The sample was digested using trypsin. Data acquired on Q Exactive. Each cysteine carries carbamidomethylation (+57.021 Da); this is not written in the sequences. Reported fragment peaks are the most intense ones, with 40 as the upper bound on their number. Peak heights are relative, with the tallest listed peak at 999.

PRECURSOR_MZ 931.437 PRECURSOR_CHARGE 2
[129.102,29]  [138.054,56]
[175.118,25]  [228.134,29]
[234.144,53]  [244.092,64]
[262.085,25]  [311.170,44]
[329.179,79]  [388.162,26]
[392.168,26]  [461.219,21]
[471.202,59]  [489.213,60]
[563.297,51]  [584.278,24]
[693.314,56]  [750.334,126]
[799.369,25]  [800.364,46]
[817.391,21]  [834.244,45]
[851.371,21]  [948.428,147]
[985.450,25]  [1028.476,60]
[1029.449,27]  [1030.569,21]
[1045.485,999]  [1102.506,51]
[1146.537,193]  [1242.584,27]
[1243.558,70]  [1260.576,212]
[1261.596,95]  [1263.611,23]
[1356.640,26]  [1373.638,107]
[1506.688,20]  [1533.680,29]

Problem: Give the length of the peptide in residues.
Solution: 18 residues in total.

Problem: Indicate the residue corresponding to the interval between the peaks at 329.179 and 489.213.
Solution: The interval measures 160.034 and matches cysteine (C) with carbamidomethylation, residue mass 160.031.

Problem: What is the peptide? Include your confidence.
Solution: GGLTCLNTPPTGPGFGCR, probability 0.99

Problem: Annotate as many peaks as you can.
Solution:
* 175.12 = y1
* 228.13 = b3
* 262.09 = internal TC
* 311.17 = b4-H2O
* 329.18 = b4
* 388.16 = internal CLN
* 392.17 = y3
* 461.22 = a5
* 471.20 = b5-H2O
* 489.21 = b5
* 584.28 = b6-H2O
* 693.31 = y6
* 750.33 = y7
* 799.37 = b8-H2O
* 800.36 = b8-NH3
* 817.39 = b8
* 851.37 = y8
* 948.43 = y9
* 1028.48 = y10-NH3
* 1045.49 = y10
* 1146.54 = y11
* 1242.58 = y12-H2O
* 1243.56 = y12-NH3
* 1260.58 = y12
* 1356.64 = y13-NH3
* 1373.64 = y13
* 1533.68 = y14

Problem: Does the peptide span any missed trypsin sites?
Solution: There are none.

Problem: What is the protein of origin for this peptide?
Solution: NDUFV2 (MEDL_39194, A0A8S3T3R2), residues 228 to 245.